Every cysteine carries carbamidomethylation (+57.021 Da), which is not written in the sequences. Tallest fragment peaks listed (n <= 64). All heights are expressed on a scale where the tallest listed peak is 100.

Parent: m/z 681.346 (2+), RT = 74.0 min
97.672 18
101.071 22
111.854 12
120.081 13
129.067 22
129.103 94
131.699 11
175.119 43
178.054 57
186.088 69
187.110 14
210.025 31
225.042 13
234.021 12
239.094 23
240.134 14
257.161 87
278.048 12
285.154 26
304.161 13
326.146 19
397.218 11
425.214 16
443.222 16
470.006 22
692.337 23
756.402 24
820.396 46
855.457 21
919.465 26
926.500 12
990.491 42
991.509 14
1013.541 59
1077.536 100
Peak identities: 175.119 is y1 +R, 304.161 is y2 +E, 692.337 is y5 +QM[+15.9949]L, 820.396 is y6 +Q, 919.465 is y7 +V, 990.491 is y8 +A, 1077.536 is y9 +S, 129.067 is b2 +GA, 186.088 is b3 +G, 285.154 is b4 +V, 443.222 is b6 +SA, 756.402 is y6-CH4SO, 926.500 is y8-CH4SO, 1013.541 is y9-CH4SO, 425.214 is b6-H2O, 101.071 is a2, 257.161 is a4, 187.110 is VS internal
Top hit: GAGVSAVQQM[+15.9949]LER [99%]
Modified residues: oxidation on M10
Molecular formula: C55H96N18O20S
Calculated mass: 1360.6769 Da
Explained intensity: 63%
Backbone bonds with an ion: 9 of 12
Species: Leishmania tarentolae
Neutral mass: 1360.677 Da
Residues whose order the peaks leave open: G1-A2, Q9-L11

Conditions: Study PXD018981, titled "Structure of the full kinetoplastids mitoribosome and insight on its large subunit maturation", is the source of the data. The study covers Leishmania tarentolae and Trypanosoma cruzi cruzi. Protein digestion was performed with trypsin. The mass spectrometer was Q Exactive.